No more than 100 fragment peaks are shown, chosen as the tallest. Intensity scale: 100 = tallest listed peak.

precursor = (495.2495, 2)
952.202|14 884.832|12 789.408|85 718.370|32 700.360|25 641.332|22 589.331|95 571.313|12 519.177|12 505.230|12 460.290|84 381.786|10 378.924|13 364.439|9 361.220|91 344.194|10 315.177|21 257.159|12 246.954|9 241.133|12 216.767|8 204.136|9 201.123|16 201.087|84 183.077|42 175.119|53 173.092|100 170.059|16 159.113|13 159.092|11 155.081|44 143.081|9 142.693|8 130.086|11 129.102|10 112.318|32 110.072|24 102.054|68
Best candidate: EAAEEVSVR 0.99
Modified residues: none | Error: +1.9 ppm | Intensity explained: 70% | Observed mass: 988.484 Da | Order not shown by the fragments: E1-A2, S7-V8
Fragment matches: 102.054 -> a1, 143.081 -> internal AA, 173.092 -> a2, 175.119 -> y1, 183.077 -> b2-H2O, 201.087 -> b2, 257.159 -> y2-NH3, 344.194 -> y3-NH3, 361.220 -> y3, 460.290 -> y4, 571.313 -> y5-H2O, 589.331 -> y5, 700.360 -> y6-H2O, 718.370 -> y6, 789.408 -> y7

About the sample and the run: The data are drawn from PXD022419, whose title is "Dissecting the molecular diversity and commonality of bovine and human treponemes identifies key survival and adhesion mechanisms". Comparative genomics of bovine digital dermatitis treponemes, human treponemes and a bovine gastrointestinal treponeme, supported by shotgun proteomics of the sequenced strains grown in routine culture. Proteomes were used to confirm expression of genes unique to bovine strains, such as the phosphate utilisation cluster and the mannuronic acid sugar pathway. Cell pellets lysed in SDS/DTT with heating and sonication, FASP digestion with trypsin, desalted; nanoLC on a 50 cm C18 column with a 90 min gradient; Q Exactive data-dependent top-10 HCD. Conditions of this sample: organism: Treponema pedis; material: cell pellet. Proteins were subjected to digestion with trypsin. Measurements were performed with Q Exactive as the instrument.